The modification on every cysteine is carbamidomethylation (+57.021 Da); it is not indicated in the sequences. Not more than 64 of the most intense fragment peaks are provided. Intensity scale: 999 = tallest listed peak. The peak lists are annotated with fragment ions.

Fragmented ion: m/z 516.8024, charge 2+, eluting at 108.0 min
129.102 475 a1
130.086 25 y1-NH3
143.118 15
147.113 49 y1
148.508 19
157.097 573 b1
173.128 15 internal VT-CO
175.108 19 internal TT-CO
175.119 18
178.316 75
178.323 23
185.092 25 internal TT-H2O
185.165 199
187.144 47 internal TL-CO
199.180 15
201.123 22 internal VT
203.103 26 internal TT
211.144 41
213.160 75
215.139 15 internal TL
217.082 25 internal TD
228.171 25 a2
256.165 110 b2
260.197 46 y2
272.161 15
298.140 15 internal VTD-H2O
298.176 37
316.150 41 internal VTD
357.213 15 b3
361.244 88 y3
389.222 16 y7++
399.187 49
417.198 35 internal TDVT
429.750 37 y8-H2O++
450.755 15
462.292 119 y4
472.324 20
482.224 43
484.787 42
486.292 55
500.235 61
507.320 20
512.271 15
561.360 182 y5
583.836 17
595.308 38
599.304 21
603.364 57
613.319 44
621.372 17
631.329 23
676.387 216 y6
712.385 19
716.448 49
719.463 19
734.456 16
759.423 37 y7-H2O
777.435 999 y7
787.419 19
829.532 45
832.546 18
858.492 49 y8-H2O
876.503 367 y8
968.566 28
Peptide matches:
* [+43.0058]-LVTDVTTLK - 85%
* none of these - 15%
Modifications: carbamylation on the N-terminus | Molecular formula: C45H81N11O16 | Monoisotopic mass: 1031.5863 Da | Intensity explained: 74% | Backbone bonds with an ion: 8 of 8 | Precursor neutral mass: 1031.590 Da

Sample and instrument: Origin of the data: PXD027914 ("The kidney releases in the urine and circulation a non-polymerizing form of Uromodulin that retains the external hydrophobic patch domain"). Conditions of this sample: organism: Homo sapiens; method: Orbitrap Fusion Lumos, trypsin digest, EThcD. Enzymatic digestion was performed using trypsin. The data were collected using HCD fragmentation.